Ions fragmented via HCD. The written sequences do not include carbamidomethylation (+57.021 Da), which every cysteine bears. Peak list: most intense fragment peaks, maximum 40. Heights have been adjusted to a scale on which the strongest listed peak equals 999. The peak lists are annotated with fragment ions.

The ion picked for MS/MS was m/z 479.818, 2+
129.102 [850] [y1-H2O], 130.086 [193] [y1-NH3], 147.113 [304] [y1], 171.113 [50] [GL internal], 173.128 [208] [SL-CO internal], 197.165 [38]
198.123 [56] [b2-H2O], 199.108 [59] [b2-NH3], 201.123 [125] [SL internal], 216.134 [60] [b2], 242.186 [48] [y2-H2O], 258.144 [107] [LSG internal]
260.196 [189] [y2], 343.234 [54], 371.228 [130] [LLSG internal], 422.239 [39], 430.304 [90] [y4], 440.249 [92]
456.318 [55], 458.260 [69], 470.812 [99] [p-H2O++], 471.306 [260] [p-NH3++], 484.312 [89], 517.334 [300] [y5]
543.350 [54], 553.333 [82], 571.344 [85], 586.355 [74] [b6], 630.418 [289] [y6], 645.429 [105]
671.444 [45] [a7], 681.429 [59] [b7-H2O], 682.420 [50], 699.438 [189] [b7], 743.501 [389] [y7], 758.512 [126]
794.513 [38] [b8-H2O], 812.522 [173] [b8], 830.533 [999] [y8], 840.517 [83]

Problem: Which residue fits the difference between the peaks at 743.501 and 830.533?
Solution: With a residue mass of 87.032, serine (S) matches the gap of 87.032.

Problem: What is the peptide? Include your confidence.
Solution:
#1 KSLLSGLLK, probability 99%

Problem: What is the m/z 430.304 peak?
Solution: Peak at m/z 430.304, assigned y4: the last 4 residues (GLLK), charge 1+.

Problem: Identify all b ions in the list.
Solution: b2, b6, b7 and b8.

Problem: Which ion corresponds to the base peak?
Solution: At m/z 830.533: y8, corresponding to the last 8 residues (SLLSGLLK), charge 1+.